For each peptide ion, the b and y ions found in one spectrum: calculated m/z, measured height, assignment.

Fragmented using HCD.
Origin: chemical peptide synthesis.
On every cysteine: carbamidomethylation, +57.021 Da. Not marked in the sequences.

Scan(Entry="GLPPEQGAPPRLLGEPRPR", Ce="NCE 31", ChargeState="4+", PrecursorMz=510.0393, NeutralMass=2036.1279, ions=[(171.113, 6, "b2"), (175.119, 3, "y1"), (263.166, 100, "y4 2+"), (268.166, 1, "b3"), (272.172, 2, "y2"), (429.926, 3, "y11 3+"), (472.613, 5, "y13 3+"), (515.299, 9, "y14 3+"), (525.326, 2, "y4"), (558.313, 12, "y15 3+"), (590.664, 66, "y16 3+"), (607.338, 3, "b12 2+"), (623.015, 80, "y17 3+"), (644.386, 7, "y11 2+"), (708.415, 7, "y13 2+"), (772.444, 8, "y14 2+"), (836.966, 6, "y15 2+"), (885.492, 4, "y16 2+")])

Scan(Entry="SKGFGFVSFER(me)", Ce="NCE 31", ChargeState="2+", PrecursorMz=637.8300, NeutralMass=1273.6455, ions=[(189.135, 7, "y1"), (216.134, 26, "b2"), (273.156, 6, "b3"), (318.177, 2, "y2"), (420.224, 5, "b4"), (465.246, 2, "y3"), (477.246, 2, "b5"), (552.278, 15, "y4"), (594.314, 17, "y10 2+"), (624.314, 3, "b6"), (651.346, 18, "y5"), (723.382, 3, "b7"), (798.414, 12, "y6"), (855.436, 47, "y7"), (1002.504, 21, "y8"), (1059.526, 100, "y9")])

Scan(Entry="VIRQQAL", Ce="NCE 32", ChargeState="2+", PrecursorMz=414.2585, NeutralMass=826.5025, ions=[(132.102, 60, "y1"), (203.139, 26, "y2"), (213.160, 13, "b2"), (313.193, 14, "b5 2+"), (369.261, 16, "b3"), (497.319, 32, "b4"), (615.357, 88, "y5"), (625.378, 100, "b5"), (696.415, 37, "b6"), (728.441, 48, "y6")])

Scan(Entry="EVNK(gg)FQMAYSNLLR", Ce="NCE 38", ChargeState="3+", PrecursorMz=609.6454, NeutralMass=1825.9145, ions=[(175.119, 48, "y1"), (229.118, 10, "b2"), (288.203, 12, "y2"), (401.287, 10, "y3"), (515.330, 23, "y4"), (602.362, 86, "y5"), (765.425, 100, "y6"), (836.462, 77, "y7"), (860.426, 4, "b6"), (967.503, 38, "y8"), (1095.562, 12, "y9"), (1242.630, 13, "y10")])

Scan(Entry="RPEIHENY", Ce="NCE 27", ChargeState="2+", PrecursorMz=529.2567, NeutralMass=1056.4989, ions=[(182.081, 9, "y1"), (254.161, 4, "b2"), (296.124, 19, "y2"), (317.177, 18, "b5 2+"), (381.698, 39, "b6 2+"), (383.204, 9, "b3"), (425.167, 5, "y3"), (438.720, 100, "b7 2+"), (496.288, 14, "b4"), (562.226, 9, "y4"), (633.347, 40, "b5"), (675.310, 4, "y5"), (762.389, 35, "b6"), (876.432, 3, "b7"), (901.405, 3, "y7")])

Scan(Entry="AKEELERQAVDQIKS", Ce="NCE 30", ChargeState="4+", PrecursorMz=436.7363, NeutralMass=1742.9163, ions=[(106.050, 21, "y1"), (200.139, 19, "b2"), (234.145, 62, "y2"), (295.661, 4, "y5 2+"), (328.842, 11, "b8 3+"), (329.182, 14, "b3"), (347.229, 27, "y3"), (428.730, 16, "b7 2+"), (475.287, 13, "y4"), (492.759, 80, "b8 2+"), (528.278, 100, "b9 2+"), (571.309, 6, "b5"), (577.812, 7, "b10 2+"), (590.314, 62, "y5"), (635.325, 15, "b11 2+"), (689.383, 4, "y6"), (699.355, 7, "b12 2+"), (700.351, 6, "b6"), (984.511, 3, "b8")])

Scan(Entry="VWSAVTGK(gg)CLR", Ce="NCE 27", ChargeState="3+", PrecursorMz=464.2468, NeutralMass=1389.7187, ions=[(175.119, 15, "y1"), (286.155, 40, "b2"), (288.203, 9, "y2"), (345.689, 8, "y4 2+"), (373.187, 4, "b3"), (374.200, 12, "y5 2+"), (424.724, 46, "y6 2+"), (444.224, 8, "b4"), (448.234, 31, "y3"), (474.258, 41, "y7 2+"), (509.777, 16, "y8 2+"), (543.293, 5, "b5"), (553.293, 68, "y9 2+"), (646.332, 33, "y10 2+"), (690.372, 14, "y4"), (747.393, 62, "y5"), (848.441, 100, "y6"), (947.509, 20, "y7"), (1018.546, 10, "y8"), (1105.578, 6, "y9")])

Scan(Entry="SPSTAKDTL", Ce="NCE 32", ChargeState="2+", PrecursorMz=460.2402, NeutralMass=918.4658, ions=[(132.102, 22, "y1"), (185.092, 82, "b2"), (233.150, 13, "y2"), (272.124, 10, "b3"), (394.693, 5, "b8 2+"), (416.724, 88, "y8 2+"), (444.209, 4, "b5"), (476.271, 35, "y4"), (547.309, 36, "y5"), (648.356, 40, "y6"), (687.331, 9, "b7"), (735.388, 100, "y7"), (788.378, 9, "b8"), (832.441, 7, "y8")])

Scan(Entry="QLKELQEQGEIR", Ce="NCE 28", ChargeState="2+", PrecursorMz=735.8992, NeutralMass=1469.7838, ions=[(175.119, 33, "y1"), (242.150, 14, "b2"), (288.203, 33, "y2"), (474.267, 14, "y4"), (499.287, 5, "b4"), (602.326, 29, "y5"), (615.328, 86, "y10 2+"), (671.870, 19, "y11 2+"), (731.368, 38, "y6"), (859.427, 67, "y7"), (972.511, 76, "y8"), (1101.553, 100, "y9"), (1229.648, 57, "y10")])

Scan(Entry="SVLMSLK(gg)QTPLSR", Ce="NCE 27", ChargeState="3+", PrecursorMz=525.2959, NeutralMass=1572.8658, ions=[(175.119, 6, "y1"), (187.108, 59, "b2"), (236.648, 16, "y4 2+"), (262.151, 7, "y2"), (287.171, 3, "y5 2+"), (300.192, 25, "b3"), (375.235, 5, "y3"), (431.232, 3, "b4"), (472.288, 98, "y4"), (528.812, 18, "y8 2+"), (572.328, 50, "y9 2+"), (573.336, 43, "y5"), (631.348, 2, "b6"), (637.848, 51, "y10 2+"), (694.390, 100, "y11 2+"), (701.394, 36, "y6"), (873.486, 4, "b7"), (943.532, 15, "y7"), (1001.545, 2, "b8"), (1056.616, 4, "y8"), (1102.593, 1, "b9"), (1143.648, 13, "y9")])